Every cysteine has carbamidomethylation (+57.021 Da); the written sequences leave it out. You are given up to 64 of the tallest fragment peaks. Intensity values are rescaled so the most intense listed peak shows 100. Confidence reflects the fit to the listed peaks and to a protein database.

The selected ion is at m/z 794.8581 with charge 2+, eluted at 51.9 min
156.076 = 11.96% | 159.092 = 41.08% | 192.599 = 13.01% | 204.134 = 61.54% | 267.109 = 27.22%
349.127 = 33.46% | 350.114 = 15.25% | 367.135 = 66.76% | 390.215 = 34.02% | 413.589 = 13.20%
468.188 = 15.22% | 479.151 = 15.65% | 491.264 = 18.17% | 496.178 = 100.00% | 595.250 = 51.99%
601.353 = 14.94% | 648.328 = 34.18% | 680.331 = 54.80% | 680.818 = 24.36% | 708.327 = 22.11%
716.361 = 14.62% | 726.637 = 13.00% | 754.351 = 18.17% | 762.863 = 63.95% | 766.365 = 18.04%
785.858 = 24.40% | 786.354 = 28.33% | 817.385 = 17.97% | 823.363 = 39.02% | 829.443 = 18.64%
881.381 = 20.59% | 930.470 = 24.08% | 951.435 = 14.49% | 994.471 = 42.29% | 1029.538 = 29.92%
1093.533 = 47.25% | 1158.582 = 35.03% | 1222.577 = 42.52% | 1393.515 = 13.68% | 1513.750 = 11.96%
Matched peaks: y2 +GK (204.134); y3 +W (390.215); y4 +T (491.264); y6 +QM[Oxidation] (766.365); y7 +D (881.381); y8 +L (994.471); y9 +V (1093.533); y10 +E (1222.577); y11++ +H (680.331); b3 +NDH (367.135); b4 +E (496.178); b5 +V (595.250); b6 +L (708.327); b7 +D (823.363); b8 +Q (951.435); y7-CH4SO (817.385); y8-CH4SO (930.470); y9-CH4SO (1029.538); y10-CH4SO (1158.582); y11-CH4SO++ (648.328); b3-H2O (349.127); b3-NH3 (350.114); b4-NH3 (479.151); a4 (468.188); prec-CH4SO++ (762.863); prec-H2O++ (785.858); prec-NH3++ (786.354); int HE (267.109); Imm-W (159.092)
Peptide: NDHEVLDQM[Oxidation]TWGK
Match probability: 0.99
Formula: C67H101N19O24S
Cleavages seen: 10 of 12
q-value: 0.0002
Source protein: Vitellogenin domain-containing protein (RvY_01091-1, A0A1D1UL60)
Location: 1128-1140
Taxon: Ramazzottius varieornatus
Order taken from the database: N1-D2, G12-K13

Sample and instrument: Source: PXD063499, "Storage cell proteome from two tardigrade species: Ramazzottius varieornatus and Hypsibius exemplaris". Organisms in this study: Ramazzottius varieornatus and Hypsibius exemplaris. Two tardigrade species with different desiccation tolerance were compared by proteomics of their isolated storage cells, aiming to identify protein differences that could explain the tolerance disparity. Storage cells were isolated from starved adult animals of each species. Sample details: material: storage cells; treatment: starved 48 h. Enzyme: trypsin. Instrument = Orbitrap Exploris 480; fragmentation = HCD.